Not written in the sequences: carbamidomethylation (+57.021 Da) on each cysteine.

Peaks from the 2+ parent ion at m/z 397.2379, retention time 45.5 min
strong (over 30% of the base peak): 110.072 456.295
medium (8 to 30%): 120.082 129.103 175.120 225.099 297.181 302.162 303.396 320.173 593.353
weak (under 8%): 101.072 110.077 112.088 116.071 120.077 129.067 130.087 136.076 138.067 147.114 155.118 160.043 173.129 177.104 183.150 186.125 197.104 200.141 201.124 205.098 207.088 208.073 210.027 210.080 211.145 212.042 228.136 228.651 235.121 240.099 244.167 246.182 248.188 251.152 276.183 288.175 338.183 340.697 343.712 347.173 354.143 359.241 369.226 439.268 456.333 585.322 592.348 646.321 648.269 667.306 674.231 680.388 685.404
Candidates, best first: {"LSHPIAR": "fairly confident, 95%"}
Modified residues: none
Monoisotopic mass: 792.4606 Da
Mass error: +0.8 ppm
Source protein: GM14349p (anon-WO0153538.36, Q9VAC1)
Taxon: Drosophila melanogaster
Neutral mass: 792.461 Da
Peak assignments:
* 110.072 = immonium H
* 112.088 = immonium R-17
* 173.129 = a2
* 175.120 = y1
* 183.150 = internal PI-28
* 197.104 = internal SH-28
* 201.124 = b2
* 207.088 = internal SH-18
* 211.145 = internal PI
* 225.099 = internal SH
* 228.651 = y4^2
* 235.121 = internal HP
* 297.181 = y5^2
* 320.173 = b3-18
* 338.183 = b3
* 340.697 = y6^2
* 359.241 = y3
* 439.268 = y4-17
* 456.295 = y4
* 593.353 = y5
* 680.388 = y6

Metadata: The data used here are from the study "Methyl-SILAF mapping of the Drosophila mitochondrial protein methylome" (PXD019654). Origin (species): Drosophila melanogaster. Digested with trypsin. Fragmentation: HCD.